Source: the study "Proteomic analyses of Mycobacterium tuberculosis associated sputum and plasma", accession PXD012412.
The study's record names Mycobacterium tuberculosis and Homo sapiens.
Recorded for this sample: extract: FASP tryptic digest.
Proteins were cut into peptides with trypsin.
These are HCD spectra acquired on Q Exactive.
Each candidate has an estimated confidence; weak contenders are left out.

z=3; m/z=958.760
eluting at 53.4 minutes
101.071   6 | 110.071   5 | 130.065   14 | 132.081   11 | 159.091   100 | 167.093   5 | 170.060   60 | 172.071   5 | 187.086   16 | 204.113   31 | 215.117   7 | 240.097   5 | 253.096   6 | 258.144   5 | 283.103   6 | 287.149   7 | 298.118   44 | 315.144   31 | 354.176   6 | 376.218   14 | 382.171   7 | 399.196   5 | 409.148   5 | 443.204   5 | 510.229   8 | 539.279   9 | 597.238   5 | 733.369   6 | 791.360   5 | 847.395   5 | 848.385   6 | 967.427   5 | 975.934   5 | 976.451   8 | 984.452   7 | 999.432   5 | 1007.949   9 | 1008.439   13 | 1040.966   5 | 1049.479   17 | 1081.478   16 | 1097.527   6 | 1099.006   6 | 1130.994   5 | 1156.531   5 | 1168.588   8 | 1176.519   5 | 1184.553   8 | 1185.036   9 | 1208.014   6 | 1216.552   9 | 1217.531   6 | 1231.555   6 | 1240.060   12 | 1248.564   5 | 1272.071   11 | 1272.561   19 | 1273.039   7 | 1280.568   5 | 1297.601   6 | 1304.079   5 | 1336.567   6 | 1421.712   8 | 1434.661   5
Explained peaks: 376.218 -> y_3+ | 539.279 -> y_4+ | 733.369 -> y_5+ | 847.395 -> y_6+ | 984.452 -> y_7+ | 1097.527 -> y_8+ | 1168.588 -> y_9+ | 1434.661 -> y_11+ | 791.360 -> y_12++ | 1007.949 -> y_16++ | 1081.478 -> y_17++ | 1130.994 -> y_18++ | 1216.552 -> y_20++ | 1280.568 -> y_21++ | 315.144 -> b_2+ | 443.204 -> b_3+ | 258.144 -> y_2-NH3+ | 967.427 -> y_7-NH3+ | 999.432 -> y_16-NH3++ | 1049.479 -> y_17-CH4SO++ | 1099.006 -> y_18-CH4SO++ | 1208.014 -> y_20-NH3++ | 1248.564 -> y_21-CH4SO++ | 1272.071 -> y_21-NH3++ | 298.118 -> b_2-NH3+ | 597.238 -> b_5-NH3+ | 287.149 -> a_2+ | 172.071 -> internal GN | 399.196 -> internal QGNV | 101.071 -> immonium Q | 110.071 -> immonium H | 159.091 -> immonium W
Leading candidate: WQQGNVFSC[+57.0215]SVM[+15.9949]HEALHNH[+57.0215]YTQK (high)
Molecular formula: C124H180N38O38S2 | Theoretical neutral mass: 2873.2762 Da | Cleavages seen: 14 of 22 | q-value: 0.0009 | Precursor neutral mass: 2873.258 Da | Order not shown by the fragments: W1-Q2, G4-N5, S8-V11, H13-E14, T21-K23